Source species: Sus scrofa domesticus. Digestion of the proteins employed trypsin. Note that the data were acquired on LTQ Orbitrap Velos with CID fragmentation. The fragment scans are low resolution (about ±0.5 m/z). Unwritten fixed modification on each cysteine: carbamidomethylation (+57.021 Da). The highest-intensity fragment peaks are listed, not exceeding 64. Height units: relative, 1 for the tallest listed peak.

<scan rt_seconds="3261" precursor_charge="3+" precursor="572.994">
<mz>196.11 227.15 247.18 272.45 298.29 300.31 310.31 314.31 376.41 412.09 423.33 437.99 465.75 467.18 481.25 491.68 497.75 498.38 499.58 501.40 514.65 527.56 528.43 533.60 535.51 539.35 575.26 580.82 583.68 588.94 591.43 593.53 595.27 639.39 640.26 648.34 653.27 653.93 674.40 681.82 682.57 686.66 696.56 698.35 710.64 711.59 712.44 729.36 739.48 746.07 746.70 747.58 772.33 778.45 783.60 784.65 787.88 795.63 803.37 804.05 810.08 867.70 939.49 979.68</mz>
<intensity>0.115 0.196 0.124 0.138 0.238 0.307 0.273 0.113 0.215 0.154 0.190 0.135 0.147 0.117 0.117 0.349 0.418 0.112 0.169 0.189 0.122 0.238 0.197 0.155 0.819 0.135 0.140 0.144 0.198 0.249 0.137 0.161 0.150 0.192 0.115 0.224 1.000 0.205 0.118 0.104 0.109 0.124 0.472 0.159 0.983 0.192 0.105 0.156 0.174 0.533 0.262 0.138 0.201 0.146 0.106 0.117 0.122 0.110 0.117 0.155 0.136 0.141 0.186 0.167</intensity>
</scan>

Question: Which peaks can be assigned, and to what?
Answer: {"310.31": "y2 +YK", "423.33": "y3 +I", "778.45": "y6 +NLQ", "588.94": "y9^2 +RLE", "653.27": "y10^2 +K", "710.64": "y11^2 +D", "746.07": "y12^2 +A", "497.75": "y12^3", "535.51": "y13^3 +L", "227.15": "b2 +(ac)-AL", "298.29": "b3 +A", "939.49": "b8", "527.56": "b9^2 +N"}

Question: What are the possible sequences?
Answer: (ac)-ALADKRLENLQIYK
Conf.: 99%

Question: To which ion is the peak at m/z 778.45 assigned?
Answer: For m/z 778.45, the assignment is y6: the last 6 residues (NLQIYK), charge 1+.

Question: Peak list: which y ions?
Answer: y2, y3, y6, y9, y10, y11, y12 and y13.